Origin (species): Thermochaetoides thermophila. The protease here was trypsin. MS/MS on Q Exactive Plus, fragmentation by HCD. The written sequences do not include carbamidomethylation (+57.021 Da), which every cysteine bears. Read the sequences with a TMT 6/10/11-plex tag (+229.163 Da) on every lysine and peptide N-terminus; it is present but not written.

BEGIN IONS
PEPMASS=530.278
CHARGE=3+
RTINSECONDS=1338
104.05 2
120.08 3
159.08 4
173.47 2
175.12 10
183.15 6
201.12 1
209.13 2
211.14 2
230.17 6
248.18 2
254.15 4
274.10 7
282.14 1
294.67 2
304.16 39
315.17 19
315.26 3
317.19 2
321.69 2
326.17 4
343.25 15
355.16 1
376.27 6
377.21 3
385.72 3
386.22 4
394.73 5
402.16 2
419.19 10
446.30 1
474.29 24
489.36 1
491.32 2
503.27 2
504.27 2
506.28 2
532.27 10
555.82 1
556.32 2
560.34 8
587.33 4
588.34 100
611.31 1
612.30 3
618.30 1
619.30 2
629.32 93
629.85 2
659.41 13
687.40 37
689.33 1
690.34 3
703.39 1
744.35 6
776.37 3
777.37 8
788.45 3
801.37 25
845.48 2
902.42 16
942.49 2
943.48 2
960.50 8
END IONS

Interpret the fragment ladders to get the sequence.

A neutral mass of 1587.812 Da follows from the precursor at m/z 530.278 with charge 3+.

y series, reading in from the C-terminus, initial value water plus a proton (19.018):
y1 175.12: +156.10 = R
y2 304.16: +129.04 = E
y3 419.19: +115.03 = D
y4 532.27: +113.08 = L/I
y5 629.32: +97.05 = P
y6 744.35: +115.03 = D
y7 801.37: +57.02 = G
y8 902.42: +101.05 = T
Spacing between the final y ion and MH+: 686.40 = a gap, not read here

Stepping through the b ions from the N-terminus, beginning from a proton (1.007):
b1 343.25: +342.24 = L/I with the terminal +229.16
b2 474.29: +131.04 = M
b3 588.34: +114.05 = N
b4 687.40: +99.06 = V
b5 788.45: +101.05 = T
b6 845.48: +57.03 = G
b7 960.50: +115.02 = D

The peptide matched here is IMNVTGDPIDER; its mass is calculated as 1587.813 Da. The steps do not tell L from I, so the letters chosen there are not shown by the ladders.

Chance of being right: 0.99
Peak labels:
- y1+, 175.12
- y2+, 304.16
- y3+, 419.19
- y4+, 532.27
- y5+, 629.32
- y5++, 315.17
- y6+, 744.35
- y7+, 801.37
- y8+, 902.42
- b1+, 343.25
- b2+, 474.29
- b3+, 588.34
- b4+, 687.40
- b5+, 788.45
- b6+, 845.48
- b7+, 960.50
- y3-NH3+, 402.16
- y5-H2O+, 611.31
- y5-NH3+, 612.30
- b7-H2O+, 942.49
- b7-NH3+, 943.48
- a1+, 315.26
- a2+, 446.30
- a3+, 560.34
- a4+, 659.41
- int(TG), 159.08
- int(PI-CO), 183.15
- int(VT), 201.12
- int(PI), 211.14
- int(TGD), 274.10
- int(DPI), 326.17
- imm M, 104.05
- whole tag, 230.17